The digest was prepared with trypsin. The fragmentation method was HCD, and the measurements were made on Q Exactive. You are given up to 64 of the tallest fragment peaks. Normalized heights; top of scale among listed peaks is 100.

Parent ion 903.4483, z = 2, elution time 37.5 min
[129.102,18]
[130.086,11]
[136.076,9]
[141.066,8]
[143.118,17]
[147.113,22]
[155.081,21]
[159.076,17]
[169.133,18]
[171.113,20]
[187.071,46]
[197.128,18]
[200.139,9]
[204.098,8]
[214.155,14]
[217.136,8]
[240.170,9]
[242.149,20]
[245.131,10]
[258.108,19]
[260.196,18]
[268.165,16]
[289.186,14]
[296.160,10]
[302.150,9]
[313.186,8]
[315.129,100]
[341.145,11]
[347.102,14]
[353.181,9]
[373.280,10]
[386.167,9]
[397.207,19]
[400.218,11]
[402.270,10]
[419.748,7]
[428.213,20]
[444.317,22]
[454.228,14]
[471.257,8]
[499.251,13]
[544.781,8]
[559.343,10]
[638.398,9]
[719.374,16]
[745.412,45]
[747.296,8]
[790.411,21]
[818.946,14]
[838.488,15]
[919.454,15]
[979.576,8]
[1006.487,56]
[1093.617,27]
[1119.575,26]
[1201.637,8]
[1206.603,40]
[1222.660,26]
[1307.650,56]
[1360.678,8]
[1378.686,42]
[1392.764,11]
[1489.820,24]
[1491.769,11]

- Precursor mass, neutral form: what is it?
  The neutral mass is 1804.882 Da, from (m/z − 1.00728) × 2.

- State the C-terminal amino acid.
  The residue is lysine (K).

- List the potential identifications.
  1. GEQLATSLSEAC[+57.0215]DALLK [confident, 99%]

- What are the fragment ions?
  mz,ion
315.13,b3
1006.49,y9
1307.65,y12
187.07,b2
1378.69,y13
1206.60,y11
1119.58,y10
147.11,y1
444.32,y4
790.41,y7
242.15,internal-QL
428.21,b4
258.11,internal-EQ
129.10,y1-H2O
260.20,y2
159.08,a2
719.37,y6
919.45,y8
347.10,internal-AC[+57.0215]D
214.16,internal-QL-CO
499.25,b5
1491.77,y14
130.09,y1-NH3
400.22,a4
373.28,y3
559.34,y5
313.19,internal-QLA
471.26,a5
1360.68,y13-H2O

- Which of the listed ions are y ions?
  y1, y2, y3, y4, y5, y6, y7, y8, y9, y10, y11, y12, y13 and y14.

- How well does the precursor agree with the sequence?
  The theoretical value, m/z 903.4511, yields a relative error of -3.1 ppm.

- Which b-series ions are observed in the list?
  b2, b3, b4 and b5.

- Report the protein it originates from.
  Glutamine synthetase, glutamate--ammonia ligase (glnA, B5Y9Y6, Coprothermobacter proteolyticus), residues 397 to 413.